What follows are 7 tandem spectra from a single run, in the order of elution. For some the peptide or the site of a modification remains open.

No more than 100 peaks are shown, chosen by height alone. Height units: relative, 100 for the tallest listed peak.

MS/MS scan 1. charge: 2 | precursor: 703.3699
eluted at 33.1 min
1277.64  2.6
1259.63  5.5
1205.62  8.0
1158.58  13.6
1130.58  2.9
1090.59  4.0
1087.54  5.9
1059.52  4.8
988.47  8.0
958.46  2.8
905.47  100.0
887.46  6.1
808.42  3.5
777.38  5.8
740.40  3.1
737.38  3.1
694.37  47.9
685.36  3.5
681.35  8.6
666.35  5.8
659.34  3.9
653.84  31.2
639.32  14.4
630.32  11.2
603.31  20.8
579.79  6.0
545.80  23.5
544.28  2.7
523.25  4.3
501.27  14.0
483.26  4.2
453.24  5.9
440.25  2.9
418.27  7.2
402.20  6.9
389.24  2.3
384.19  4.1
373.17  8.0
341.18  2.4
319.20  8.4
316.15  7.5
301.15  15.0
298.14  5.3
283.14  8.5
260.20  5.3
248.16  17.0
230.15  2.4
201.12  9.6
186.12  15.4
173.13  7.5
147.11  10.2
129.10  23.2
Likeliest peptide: VTDGKPAAPEVATK plus a sodium ion in place of a proton (+21.982 Da), site not determined [probable, 90%]
Protein's organism: Heligmosomoides polygyrus
Measured neutral mass: 1404.725 Da
Fragment annotation:
mz,ion
129.10,y1-H2O
147.11,y1
173.13,a2
186.12,int GK
201.12,b2
230.15,y2-H2O
248.16,y2
298.14,b3-H2O
301.15,int DGK
316.15,b3
319.20,y3
373.17,b4
402.20,int TDGK
418.27,y4
453.24,y9²⁺
483.26,b5-H2O
501.27,b5
544.28,b11²⁺
545.80,y11²⁺
579.79,b12²⁺
603.31,y12²⁺
630.32,b13²⁺
653.84,y13²⁺
666.35,y6
694.37,prec-H2O²⁺
737.38,y7
740.40,b8
808.42,y8
887.46,y9-H2O
905.47,y9
988.47,b10
1087.54,b11
1090.59,y11
1130.58,a12
1158.58,b12
1205.62,y12
1259.63,b13

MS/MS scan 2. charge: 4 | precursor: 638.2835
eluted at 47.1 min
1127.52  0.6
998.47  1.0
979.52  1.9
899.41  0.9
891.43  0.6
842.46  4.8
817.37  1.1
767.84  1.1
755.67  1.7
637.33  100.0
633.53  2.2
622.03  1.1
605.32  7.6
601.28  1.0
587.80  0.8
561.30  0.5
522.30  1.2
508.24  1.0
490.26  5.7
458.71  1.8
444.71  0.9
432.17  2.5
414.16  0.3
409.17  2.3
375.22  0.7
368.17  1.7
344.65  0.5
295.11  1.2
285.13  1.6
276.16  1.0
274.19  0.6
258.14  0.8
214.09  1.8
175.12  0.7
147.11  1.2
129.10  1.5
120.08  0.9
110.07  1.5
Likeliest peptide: FHHEHEVVM[Oxidation]NSASHGSWGTEVR via the M+1 peak [likely, 65%]; else FHHEHEVVM[Oxidation]N[Deamidated]SASHGSWGTEVR [unlikely, 10%]; else FHHEHEVVMNSASH[Oxidation]GSWGTEVR via the M+1 peak [unlikely, 10%]
Protein's organism: Heligmosomoides polygyrus
Measured neutral mass: 2549.105 Da (M+1 peak)
Fragment annotation, assuming the first:
mz,ion
110.07,H immonium
120.08,F immonium
175.12,y1
274.19,y2
285.13,b2
344.65,b5²⁺
409.17,b6²⁺
458.71,b7²⁺
508.24,b8²⁺
561.30,y5
633.53,prec-H2O⁴⁺
755.67,y20³⁺
767.84,y14²⁺
817.37,y15²⁺
891.43,y8

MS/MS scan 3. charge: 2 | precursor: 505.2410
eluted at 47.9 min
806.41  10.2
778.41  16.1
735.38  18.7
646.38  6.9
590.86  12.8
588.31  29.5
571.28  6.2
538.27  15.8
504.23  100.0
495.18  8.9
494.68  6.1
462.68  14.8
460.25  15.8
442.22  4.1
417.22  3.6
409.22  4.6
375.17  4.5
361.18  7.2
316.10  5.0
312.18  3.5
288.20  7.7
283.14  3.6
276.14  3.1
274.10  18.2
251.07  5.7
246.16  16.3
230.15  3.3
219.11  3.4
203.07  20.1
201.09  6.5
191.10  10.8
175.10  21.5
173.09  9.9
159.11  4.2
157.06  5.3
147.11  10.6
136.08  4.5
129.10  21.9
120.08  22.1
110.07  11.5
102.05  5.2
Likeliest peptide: SDAFQVDAR via the M+1 peak [confident, 99%]
Calculated monoisotopic mass: 1007.4672 Da
Matched intensity: 30%
Measured neutral mass: 1008.467 Da (M+1 peak)
Order not fixed by the main ion series: S1-D2, Q5-V6, A8-R9
Fragment annotation:
mz,ion
120.08,F immonium
203.07,b2
246.16,y2
274.10,b3
276.14,int FQ
361.18,y3
571.28,y5-NH3
588.31,y5
735.38,y6
806.41,y7

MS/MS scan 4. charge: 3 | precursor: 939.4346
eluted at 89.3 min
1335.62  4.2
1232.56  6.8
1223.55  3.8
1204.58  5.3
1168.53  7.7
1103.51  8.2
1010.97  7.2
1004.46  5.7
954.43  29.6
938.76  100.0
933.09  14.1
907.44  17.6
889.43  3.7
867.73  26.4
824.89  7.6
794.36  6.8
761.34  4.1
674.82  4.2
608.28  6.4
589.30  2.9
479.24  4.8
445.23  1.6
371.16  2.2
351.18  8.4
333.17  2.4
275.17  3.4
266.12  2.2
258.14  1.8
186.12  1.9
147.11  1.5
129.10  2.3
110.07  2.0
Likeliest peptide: NVHQEWLPGSEAMMTVDKGDNAEQK via the M+2 peak [confident, 99%]
Calculated monoisotopic mass: 2813.2749 Da
Matched intensity: 95%
Protein's organism: Heligmosomoides polygyrus
Measured neutral mass: 2815.282 Da (M+2 peak)
Order not fixed by the main ion series: N1-V2, P8-A12, T15-V16, G19-D20, N21-E23
Fragment annotation:
mz,ion
110.07,H immonium
129.10,y1-H2O
147.11,y1
186.12,a2
258.14,y2-NH3
266.12,int HQ
275.17,y2
333.17,b3-H2O
351.18,b3
371.16,int PGSE
445.23,y8²⁺
479.24,b4
589.30,y5
608.28,b5
674.82,b12²⁺
761.34,y7
794.36,b6
867.73,y23³⁺
889.43,y8
907.44,b7
933.09,prec-NH3³⁺
938.76,prec³⁺
954.43,y18²⁺
1004.46,y9
1010.97,y19²⁺
1168.53,y21²⁺
1204.58,y11
1223.55,y22-H2O²⁺
1232.56,y22²⁺
1335.62,y12

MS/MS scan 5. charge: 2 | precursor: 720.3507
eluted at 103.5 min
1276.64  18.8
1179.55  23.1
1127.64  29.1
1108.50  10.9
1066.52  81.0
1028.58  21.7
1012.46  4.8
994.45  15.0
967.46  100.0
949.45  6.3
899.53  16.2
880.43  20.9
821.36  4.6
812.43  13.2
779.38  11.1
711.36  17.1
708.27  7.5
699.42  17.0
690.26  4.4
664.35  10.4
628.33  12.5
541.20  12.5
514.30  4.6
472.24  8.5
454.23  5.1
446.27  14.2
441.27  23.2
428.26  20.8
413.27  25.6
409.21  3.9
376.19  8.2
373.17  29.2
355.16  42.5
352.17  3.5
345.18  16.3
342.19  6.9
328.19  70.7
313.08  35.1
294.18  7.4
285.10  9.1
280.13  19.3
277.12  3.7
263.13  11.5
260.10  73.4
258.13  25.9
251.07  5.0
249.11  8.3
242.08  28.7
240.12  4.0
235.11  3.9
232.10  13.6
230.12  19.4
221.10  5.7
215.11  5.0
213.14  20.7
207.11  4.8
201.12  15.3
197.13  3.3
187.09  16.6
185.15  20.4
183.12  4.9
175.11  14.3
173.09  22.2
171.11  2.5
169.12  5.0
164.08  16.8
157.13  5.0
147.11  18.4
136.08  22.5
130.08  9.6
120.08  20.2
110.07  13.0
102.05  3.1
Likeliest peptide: DGSIVSTDSMWIK via the M+1 peak [confident, 99%]
Calculated monoisotopic mass: 1437.6810 Da
Matched intensity: 26%
Protein's organism: Heligmosomoides polygyrus
Measured neutral mass: 1438.687 Da (M+1 peak)
Order not fixed by the main ion series: D1-I4, S9-K13
Fragment annotation:
mz,ion
345.18,a4
355.16,b4-H2O
373.17,b4
454.23,b5-H2O
472.24,b5
664.35,y5
779.38,y6
880.43,y7
949.45,y8-H2O
967.46,y8
1066.52,y9

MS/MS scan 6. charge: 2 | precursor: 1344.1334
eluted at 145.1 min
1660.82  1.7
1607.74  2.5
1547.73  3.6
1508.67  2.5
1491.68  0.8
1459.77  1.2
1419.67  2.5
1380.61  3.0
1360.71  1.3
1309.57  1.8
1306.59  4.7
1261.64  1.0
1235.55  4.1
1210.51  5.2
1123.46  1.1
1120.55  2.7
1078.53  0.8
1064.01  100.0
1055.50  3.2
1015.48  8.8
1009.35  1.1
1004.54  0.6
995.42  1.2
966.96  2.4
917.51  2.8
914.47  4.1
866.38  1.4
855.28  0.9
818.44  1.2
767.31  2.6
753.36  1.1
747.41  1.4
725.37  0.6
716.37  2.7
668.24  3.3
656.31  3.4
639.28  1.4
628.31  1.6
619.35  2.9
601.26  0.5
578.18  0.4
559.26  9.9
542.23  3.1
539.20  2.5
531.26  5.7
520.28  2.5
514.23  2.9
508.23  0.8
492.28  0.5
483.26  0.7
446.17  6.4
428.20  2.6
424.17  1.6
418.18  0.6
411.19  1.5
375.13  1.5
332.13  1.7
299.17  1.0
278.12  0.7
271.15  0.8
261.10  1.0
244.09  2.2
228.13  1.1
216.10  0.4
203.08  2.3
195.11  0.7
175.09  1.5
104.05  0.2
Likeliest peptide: AMENLPPPEVVQAVSQEVVEDQC[Methylthio]K via the M+2 peak [confident, 99%]
Calculated monoisotopic mass: 2684.2496 Da
Matched intensity: 78%
Protein's organism: Heligmosomoides polygyrus
Measured neutral mass: 2686.252 Da (M+2 peak)
Order not fixed by the main ion series: A1-M2, P8-V10, S15-Q16, E20-D21, Q22-K24
Fragment annotation:
mz,ion
104.05,M immonium
195.11,int PP
203.08,b2
216.10,int SQ
228.13,int NL
244.09,int EN
299.17,int VQA
332.13,b3
375.13,int MEN
418.18,a4
424.17,y3
446.17,b4
520.28,int PPPEV
531.26,a5
542.23,b5-NH3
559.26,b5
619.35,int PPPEVV
628.31,a6
639.28,b6-NH3
656.31,b6
668.24,y5
725.37,a7
753.36,b7
767.31,y6
866.38,y7
966.96,y17²⁺
995.42,y8
1015.48,y18²⁺
1055.50,y19-NH3²⁺
1064.01,y19²⁺
1078.53,b10
1120.55,y20²⁺
1210.51,y10
1309.57,y11
1380.61,y12
1508.67,y13
1607.74,y14

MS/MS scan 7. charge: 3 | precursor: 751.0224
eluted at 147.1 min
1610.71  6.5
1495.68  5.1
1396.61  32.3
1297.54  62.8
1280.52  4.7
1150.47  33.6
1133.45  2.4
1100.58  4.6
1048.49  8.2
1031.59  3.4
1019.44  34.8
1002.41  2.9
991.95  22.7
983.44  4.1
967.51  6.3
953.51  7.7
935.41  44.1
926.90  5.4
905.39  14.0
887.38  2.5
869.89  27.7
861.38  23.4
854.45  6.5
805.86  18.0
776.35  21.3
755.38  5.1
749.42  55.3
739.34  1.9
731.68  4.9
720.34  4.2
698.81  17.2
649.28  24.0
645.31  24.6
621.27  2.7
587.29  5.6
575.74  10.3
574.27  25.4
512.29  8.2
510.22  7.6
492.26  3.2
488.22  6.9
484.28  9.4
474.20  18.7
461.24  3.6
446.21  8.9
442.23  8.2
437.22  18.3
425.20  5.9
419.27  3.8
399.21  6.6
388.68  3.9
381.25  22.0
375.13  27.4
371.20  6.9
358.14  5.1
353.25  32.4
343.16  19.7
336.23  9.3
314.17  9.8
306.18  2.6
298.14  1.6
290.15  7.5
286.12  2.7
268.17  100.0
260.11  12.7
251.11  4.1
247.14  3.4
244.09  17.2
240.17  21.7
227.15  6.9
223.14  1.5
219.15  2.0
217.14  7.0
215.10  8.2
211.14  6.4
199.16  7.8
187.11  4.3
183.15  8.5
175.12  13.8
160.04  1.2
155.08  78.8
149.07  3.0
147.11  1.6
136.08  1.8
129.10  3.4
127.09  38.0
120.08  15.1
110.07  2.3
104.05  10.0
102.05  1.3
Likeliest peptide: GPLLMQDVVFMNEMAHFDR via the M+1 peak [confident, 99%]
Calculated monoisotopic mass: 2249.0432 Da
Matched intensity: 83%
Protein's organism: Heligmosomoides polygyrus
Measured neutral mass: 2250.045 Da (M+1 peak)
Order not fixed by the main ion series: H16-F17
Fragment annotation:
mz,ion
104.05,M immonium
110.07,H immonium
120.08,F immonium
127.09,a2
155.08,b2
175.12,y1
183.15,int PL-CO
211.14,int PL
219.15,int VF-CO
240.17,a3
244.09,int QD
247.14,int VF
260.11,int MQ
268.17,b3
290.15,y2
314.17,int DVV
343.16,int QDV
353.25,a4
375.13,int MQD
381.25,b4
388.68,y6²⁺
442.23,int QDVV
461.24,int DVVF
474.20,int MQDV
488.22,int LMQD
510.22,y8²⁺
512.29,b5
574.27,y4
575.74,y9²⁺
645.31,y5
649.28,y10²⁺
698.81,y11²⁺
731.68,y18³⁺
739.34,y12-H2O²⁺
755.38,b7
776.35,y6
805.86,y13²⁺
854.45,b8
861.38,y14-NH3²⁺
869.89,y14²⁺
887.38,y7-H2O
905.39,y7
926.90,y15-NH3²⁺
935.41,y15²⁺
953.51,b9
983.44,y16-NH3²⁺
991.95,y16²⁺
1002.41,y8-NH3
1019.44,y8
1048.49,y17²⁺
1100.58,b10
1133.45,y9-NH3
1150.47,y9
1280.52,y10-NH3
1297.54,y10
1396.61,y11
1495.68,y12
1610.71,y13

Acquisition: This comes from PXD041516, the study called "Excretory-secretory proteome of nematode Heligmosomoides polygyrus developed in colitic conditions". Sample species: Heligmosomoides polygyrus bakeri. The proteins had been digested by trypsin. MS used: LTQ Orbitrap Elite.